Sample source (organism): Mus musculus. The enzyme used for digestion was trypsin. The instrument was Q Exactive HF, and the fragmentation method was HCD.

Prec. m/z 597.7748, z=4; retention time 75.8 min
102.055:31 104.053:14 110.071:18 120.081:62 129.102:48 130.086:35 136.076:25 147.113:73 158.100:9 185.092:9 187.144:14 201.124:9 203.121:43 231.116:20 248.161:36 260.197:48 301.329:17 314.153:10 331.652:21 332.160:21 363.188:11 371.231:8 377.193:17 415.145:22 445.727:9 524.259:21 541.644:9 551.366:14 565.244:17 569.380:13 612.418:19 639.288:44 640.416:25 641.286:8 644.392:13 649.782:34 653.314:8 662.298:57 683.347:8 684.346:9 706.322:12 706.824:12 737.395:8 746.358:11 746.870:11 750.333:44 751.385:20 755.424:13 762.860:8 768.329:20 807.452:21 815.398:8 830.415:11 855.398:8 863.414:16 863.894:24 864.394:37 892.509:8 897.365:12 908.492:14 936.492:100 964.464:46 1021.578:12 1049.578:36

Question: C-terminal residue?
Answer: The residue is lysine (K).

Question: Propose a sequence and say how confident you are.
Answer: RGYFDEEMNRILSDPSDDTK
Confidence: 0.99

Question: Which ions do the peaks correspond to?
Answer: 102.06: immonium E, 104.05: immonium M, 120.08: immonium F, 129.10: y(1)-18, 130.09: y(1)-17, 136.08: immonium Y, 147.11: y(1), 185.09: internal PS, 201.12: internal LS, 248.16: y(2), 331.65: y(6)^2, 363.19: y(3), 377.19: b(3), 415.15: internal DPSD, 524.26: b(4), 565.24: y(5), 639.29: b(5), 649.78: b(10)^2, 662.30: y(6), 706.32: b(11)^2, 706.82: b(11)^2 isotope, 746.36: y(13)^2, 762.86: b(12)^2, 768.33: b(6), 863.89: b(14)^2, 864.39: b(14)^2 isotope, 897.37: b(7)

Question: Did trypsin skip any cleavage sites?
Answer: After R1 and R10; 2 in total.

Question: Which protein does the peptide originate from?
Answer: Plectin (Plec, Q9QXS1), residues 2976 to 2995.